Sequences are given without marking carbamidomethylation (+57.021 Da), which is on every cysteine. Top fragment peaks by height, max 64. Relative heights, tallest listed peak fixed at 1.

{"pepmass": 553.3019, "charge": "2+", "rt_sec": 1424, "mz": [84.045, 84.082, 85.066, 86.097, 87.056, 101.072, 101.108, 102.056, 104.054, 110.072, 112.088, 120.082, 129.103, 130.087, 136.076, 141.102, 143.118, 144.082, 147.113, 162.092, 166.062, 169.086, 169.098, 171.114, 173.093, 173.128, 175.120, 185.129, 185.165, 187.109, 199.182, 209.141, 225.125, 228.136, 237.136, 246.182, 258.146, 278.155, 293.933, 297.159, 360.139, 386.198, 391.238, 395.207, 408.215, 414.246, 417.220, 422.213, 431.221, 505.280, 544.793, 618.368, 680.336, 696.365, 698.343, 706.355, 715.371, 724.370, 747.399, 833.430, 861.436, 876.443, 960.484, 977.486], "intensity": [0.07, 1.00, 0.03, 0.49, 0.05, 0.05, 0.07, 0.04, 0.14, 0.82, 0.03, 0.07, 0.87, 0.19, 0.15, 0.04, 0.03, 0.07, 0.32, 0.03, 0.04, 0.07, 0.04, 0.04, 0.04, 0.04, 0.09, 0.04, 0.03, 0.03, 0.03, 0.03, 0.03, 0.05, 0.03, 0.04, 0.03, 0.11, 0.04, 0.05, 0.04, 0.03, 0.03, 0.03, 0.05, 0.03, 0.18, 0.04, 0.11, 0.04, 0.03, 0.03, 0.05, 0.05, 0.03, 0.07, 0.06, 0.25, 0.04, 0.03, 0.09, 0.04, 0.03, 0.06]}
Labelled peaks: 147.113 y1 +K, 278.155 y2 +M, 391.238 y3 +I, 505.280 y4 +N, 618.368 y5 +I, 747.399 y6 +E, 876.443 y7 +E, 977.486 y8 +T, 715.371 b6, 129.103 y1-H2O, 130.087 y1-NH3, 960.484 y8-NH3, 698.343 b6-NH3, 101.108 a1, 544.793 p-NH3^2, 360.139 TEE internal, 84.045 imm E-H2O, 84.082 imm K-NH3, 86.097 imm L/I, 87.056 imm N, 102.056 imm E, 104.054 imm M
Sequences that fit:
#1 KTEEINIMK: near certain
Modified residues: none | Error: +3.9 ppm | Intensity explained: 55% | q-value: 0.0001 | Protein match: Exonuclease SbcC (KsCSTR_31370, Q1Q501) | Location: 38-46 | Order not shown by the fragments: none

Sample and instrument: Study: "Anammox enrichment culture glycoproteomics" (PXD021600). Species listed for the study: Candidatus Kuenenia stuttgartensis and Candidatus Brocadia sapporoensis. Conditions of this sample: material: enrichment culture biomass. The enzyme used for digestion was trypsin. Run on Q Exactive, fragmented with HCD.